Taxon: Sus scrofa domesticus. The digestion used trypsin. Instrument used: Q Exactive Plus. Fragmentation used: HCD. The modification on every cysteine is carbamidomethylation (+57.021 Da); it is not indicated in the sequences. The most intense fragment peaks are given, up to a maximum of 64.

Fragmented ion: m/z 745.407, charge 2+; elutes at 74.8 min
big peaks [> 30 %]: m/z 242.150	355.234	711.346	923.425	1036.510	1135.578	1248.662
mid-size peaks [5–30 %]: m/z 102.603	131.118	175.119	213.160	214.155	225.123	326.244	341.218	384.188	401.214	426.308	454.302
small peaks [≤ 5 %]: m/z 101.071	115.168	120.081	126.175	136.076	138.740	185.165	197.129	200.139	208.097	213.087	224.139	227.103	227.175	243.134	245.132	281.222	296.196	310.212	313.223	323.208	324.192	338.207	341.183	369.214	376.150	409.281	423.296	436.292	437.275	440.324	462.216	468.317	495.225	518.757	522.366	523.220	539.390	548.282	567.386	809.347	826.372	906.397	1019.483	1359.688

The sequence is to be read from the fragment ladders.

Neutral mass 1488.799 Da (precursor m/z 745.407, 2+).

y-ion ladder, read starting at the C-terminus, from H2O plus a proton (19.018):
y1 175.119: +156.101 = R
y3 401.214: +226.095 = a gap that may be E + P (this step gives no order)
y4 548.282: +147.068 = F
y5 711.346: +163.064 = Y
y6 826.372: +115.026 = D
y7 923.425: +97.053 = P
y8 1036.510: +113.085 = L/I
y9 1135.578: +99.068 = V
y10 1248.662: +113.084 = L/I
Interval from the last y ion to the full peptide (MH+): 241.14 = a gap that may be L/I + Q (this step gives no order)

b ions read from the N-terminal end; the starting point is a proton (1.007):
b2 242.150: +241.143 = a gap that may be L/I + Q (this step gives no order)
b3 355.234: +113.084 = L/I
b4 454.302: +99.068 = V
b5 567.386: +113.084 = L/I

So far the sequence reads <241.143>LVLPDYF<226.095>R, with masses in place of the unread parts. L = Leu or Ile.

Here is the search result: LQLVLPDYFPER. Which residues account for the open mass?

LQ weighs 241.143, for the gap of 241.143.
PE weighs 226.095, for the gap of 226.095.
Whole peptide: calculated 1488.798 Da, measured 1488.799.

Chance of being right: 99%
Ions assigned:
ion	m/z
immonium Q	101.071
immonium F	120.081
immonium Y	136.076
y_1+	175.119
int. LV-CO	185.165
int. PD	213.087
int. LV	213.160
a_2+	214.155
b_2-H2O+	224.139
b_2-NH3+	225.123
int. PE	227.103
b_2+	242.150
int. VLP	310.212
int. LVL	326.244
b_3-NH3+	338.207
int. QLV	341.218
b_3+	355.234
int. PDY	376.150
y_3-NH3+	384.188
y_3+	401.214
int. LVLP	423.296
a_4+	426.308
b_4-H2O+	436.292
b_4-NH3+	437.275
b_4+	454.302
y_7++	462.216
y_8++	518.757
int. PDYF	523.220
a_5+	539.390
y_4+	548.282
b_5+	567.386
y_5+	711.346
y_6-NH3+	809.347
y_6+	826.372
y_7-NH3+	906.397
y_7+	923.425
y_8-NH3+	1019.483
y_8+	1036.510
y_9+	1135.578
y_10+	1248.662
y_11-NH3+	1359.688